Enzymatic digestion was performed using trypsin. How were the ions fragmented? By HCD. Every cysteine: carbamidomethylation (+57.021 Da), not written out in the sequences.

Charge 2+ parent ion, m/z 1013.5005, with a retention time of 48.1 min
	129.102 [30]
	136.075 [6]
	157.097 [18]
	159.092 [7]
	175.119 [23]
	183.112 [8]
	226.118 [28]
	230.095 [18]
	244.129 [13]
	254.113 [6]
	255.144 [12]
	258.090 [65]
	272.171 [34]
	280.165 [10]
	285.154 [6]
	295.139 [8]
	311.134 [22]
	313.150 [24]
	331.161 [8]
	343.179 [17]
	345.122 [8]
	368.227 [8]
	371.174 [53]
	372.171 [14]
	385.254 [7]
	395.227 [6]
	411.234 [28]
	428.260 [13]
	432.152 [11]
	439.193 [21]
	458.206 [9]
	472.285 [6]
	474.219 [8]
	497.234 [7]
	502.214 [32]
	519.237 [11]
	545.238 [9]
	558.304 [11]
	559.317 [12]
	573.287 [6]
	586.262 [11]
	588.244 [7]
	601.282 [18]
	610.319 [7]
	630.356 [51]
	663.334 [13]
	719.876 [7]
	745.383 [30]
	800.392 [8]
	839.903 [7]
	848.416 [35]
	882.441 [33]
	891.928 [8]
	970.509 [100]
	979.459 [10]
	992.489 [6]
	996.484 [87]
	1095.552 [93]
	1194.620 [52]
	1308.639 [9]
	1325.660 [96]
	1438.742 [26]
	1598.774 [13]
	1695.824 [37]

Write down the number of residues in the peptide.
18 residues long.

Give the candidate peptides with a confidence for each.
  (carb)-LSSPCIMVVNHDASSIPR 0.99

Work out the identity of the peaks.
- 175.12: y1
- 272.17: y2
- 385.25: y3
- 472.29: y4
- 559.32: y5
- 630.36: y6
- 745.38: y7
- 882.44: y8
- 996.48: y9
- 1095.55: y10
- 1194.62: y11
- 1325.66: y12
- 663.33: y12(2+)
- 1438.74: y13
- 719.88: y13(2+)
- 1598.77: y14
- 1695.82: y15
- 848.42: y15(2+)
- 891.93: y16(2+)
- 157.10: b1
- 244.13: b2
- 331.16: b3
- 588.24: b5
- 255.14: y2-17
- 368.23: y3-17
- 979.46: y9-17
- 1308.64: y12-17
- 839.90: y15-17(2+)
- 226.12: b2-18
- 313.15: b3-18
- 129.10: a1
- 230.10: int(PC-28)
- 258.09: int(PC)
- 345.12: int(SPC)
- 371.17: int(PCI)
- 432.15: int(SSPC)
- 458.21: int(SPCI)
- 502.21: int(PCIM)
- 601.28: int(PCIMV)

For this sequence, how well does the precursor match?
Calculated m/z: 1013.4959; error: +4.6 ppm.

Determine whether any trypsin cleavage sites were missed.
No missed cleavages.

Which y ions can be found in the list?
y1, y2, y3, y4, y5, y6, y7, y8, y9, y10, y11, y12, y13, y14, y15 and y16.